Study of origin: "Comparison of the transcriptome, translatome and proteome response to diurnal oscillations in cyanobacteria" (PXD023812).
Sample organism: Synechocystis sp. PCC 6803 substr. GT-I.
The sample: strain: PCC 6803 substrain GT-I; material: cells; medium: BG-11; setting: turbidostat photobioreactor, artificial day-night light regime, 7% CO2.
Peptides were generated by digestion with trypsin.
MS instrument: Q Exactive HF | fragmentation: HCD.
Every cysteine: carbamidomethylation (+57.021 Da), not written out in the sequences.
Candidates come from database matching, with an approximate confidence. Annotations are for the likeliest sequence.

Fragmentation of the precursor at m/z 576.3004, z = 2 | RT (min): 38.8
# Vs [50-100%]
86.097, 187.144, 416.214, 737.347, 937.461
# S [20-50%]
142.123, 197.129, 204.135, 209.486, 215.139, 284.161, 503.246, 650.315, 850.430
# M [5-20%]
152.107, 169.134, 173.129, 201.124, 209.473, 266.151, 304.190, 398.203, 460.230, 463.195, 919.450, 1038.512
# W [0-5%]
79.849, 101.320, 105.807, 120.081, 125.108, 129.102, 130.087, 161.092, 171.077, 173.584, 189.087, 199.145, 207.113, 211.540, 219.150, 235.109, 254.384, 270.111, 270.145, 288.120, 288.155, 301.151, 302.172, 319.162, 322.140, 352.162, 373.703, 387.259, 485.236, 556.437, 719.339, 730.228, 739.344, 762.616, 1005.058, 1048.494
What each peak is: immonium L/I at 86.097, immonium F at 120.081, y1-H2O at 129.102, y1-NH3 at 130.087, int. TS-CO at 161.092, int. TS-H2O at 171.077, int. SL-CO at 173.129, a2 at 187.144, int. TS at 189.087, b2-H2O at 197.129, int. SL at 201.124, y2 at 204.135, int. SF-CO at 207.113, b2 at 215.139, int. SF at 235.109, int. PDG at 270.111, int. SLS-H2O at 270.145, b3-H2O at 284.161, int. SLS at 288.155, y3-H2O at 301.151, b3 at 302.172, y3 at 319.162, int. SFS at 322.140, y4-H2O at 398.203, y4 at 416.214, y9-H2O++ at 460.230, y5-H2O at 485.236, y5 at 503.246, y6 at 650.315, y7-H2O at 719.339, y7 at 737.347, y8 at 850.430, y9-H2O at 919.450, y9 at 937.461, y10 at 1038.512
Sequences that fit:
  LTSLSFSPDGK	0.99
Formula: C51H82N12O18; Monoisotopic mass: 1150.5870 Da; Cleavages seen: 9 of 10; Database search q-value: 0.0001; From protein: WD repeat-containing protein slr1409 (slr1409, P73594); Residues: 298-308; Order taken from the database: G10-K11